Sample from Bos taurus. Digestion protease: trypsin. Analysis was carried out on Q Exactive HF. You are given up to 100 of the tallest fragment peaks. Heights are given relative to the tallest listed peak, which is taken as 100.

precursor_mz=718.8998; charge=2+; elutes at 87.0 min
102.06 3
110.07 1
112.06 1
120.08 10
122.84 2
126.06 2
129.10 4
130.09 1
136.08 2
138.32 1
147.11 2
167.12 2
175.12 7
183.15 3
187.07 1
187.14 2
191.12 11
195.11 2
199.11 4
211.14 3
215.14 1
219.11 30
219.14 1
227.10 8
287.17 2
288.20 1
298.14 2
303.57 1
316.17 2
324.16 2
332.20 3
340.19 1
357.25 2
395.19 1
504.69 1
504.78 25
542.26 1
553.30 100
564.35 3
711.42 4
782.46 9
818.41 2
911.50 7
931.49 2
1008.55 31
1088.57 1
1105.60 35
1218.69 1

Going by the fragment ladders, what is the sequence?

Precursor m/z = 718.8998, charge = 2+, neutral mass = 1435.785 Da.

y series, reading in from the C-terminus, initial value water plus a proton (19.018):
y1 175.12: +156.10 = R
y2 288.20: +113.08 = L/I
y4 564.35: +276.15 = tentatively L/I + Y, order unknown
y5 711.42: +147.07 = F
y6 782.46: +71.04 = A
y7 911.50: +129.04 = E
y8 1008.55: +97.05 = P
y9 1105.60: +97.05 = P
y10 1218.69: +113.09 = L/I
MH+ exceeds the last y ion by 218.10, corresponding to tentatively A + F, order unknown

b fragments, read from the N-terminus, starting with one proton (1.007):
b2 219.11: +218.10 = tentatively A + F, order unknown
b3 332.20: +113.09 = L/I

That gives {218.10}LPPEAF{276.15}LR; these steps do not settle the rest. L is written for L/I.

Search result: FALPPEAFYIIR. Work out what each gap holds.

218.10 = FA (calculated 218.106)
276.15 = YI (calculated 276.147)
Its calculated mass is 1435.786 Da, and the precursor gives 1435.785.

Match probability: 0.99
Peak assignments: 175.12: y1+, 288.20: y2+, 564.35: y4+, 711.42: y5+, 782.46: y6+, 911.50: y7+, 1008.55: y8+, 504.78: y8++, 1105.60: y9+, 553.30: y9++, 1218.69: y10+, 219.11: b2+, 332.20: b3+, 1088.57: y9-NH3+, 191.12: a2+, 167.12: internal-PP-CO, 183.15: internal-LP-CO, 195.11: internal-PP, 199.11: internal-PE-CO, 211.14: internal-LP, 227.10: internal-PE, 298.14: internal-PEA, 324.16: internal-PPE, 395.19: internal-PPEA, 542.26: internal-PPEAF, 102.06: Imm-E, 120.08: Imm-F, 136.08: Imm-Y